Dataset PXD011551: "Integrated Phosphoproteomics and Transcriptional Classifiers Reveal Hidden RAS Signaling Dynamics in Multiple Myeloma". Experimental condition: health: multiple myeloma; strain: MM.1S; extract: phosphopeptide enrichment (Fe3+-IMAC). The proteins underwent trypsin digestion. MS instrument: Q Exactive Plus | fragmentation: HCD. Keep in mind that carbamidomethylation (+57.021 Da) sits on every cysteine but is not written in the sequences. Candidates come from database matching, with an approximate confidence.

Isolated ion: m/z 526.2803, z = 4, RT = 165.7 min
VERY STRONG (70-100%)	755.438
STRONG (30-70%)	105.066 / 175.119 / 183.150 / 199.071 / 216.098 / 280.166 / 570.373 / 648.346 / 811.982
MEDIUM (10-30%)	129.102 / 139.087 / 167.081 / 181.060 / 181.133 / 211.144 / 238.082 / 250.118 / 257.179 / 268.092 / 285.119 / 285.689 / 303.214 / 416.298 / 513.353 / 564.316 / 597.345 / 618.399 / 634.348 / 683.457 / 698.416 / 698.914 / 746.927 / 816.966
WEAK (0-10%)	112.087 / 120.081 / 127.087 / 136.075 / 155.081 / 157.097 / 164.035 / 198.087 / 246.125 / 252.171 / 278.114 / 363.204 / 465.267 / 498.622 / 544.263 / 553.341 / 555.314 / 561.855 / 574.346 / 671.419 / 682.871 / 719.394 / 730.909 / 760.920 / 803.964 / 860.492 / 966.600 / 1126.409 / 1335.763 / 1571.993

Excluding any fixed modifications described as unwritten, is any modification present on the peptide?
Yes, the peptide carries phosphorylation on S3.

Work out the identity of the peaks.
112.087: Imm-R-NH3
127.087: internal-GP-CO
155.081: internal-GP
175.119: y1+
183.150: internal-PI-CO
198.087: b2-H2O+
199.071: b2-NH3+
211.144: internal-PI
216.098: b2+
257.179: y4++
285.119: b3-H3PO4+
285.689: y5++
303.214: y2+
416.298: y3+
513.353: y4+
544.263: internal-NCIR
553.341: y5-NH3+
561.855: y10++
570.373: y5+
618.399: y11++
683.457: y6+
698.416: y12++
698.914: y12++ 13C
746.927: y13-NH3++
755.438: y13++
811.982: y14++
966.600: y9+

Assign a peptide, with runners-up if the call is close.
SQS[+79.9663]PINCIRPSVLGPLKR - high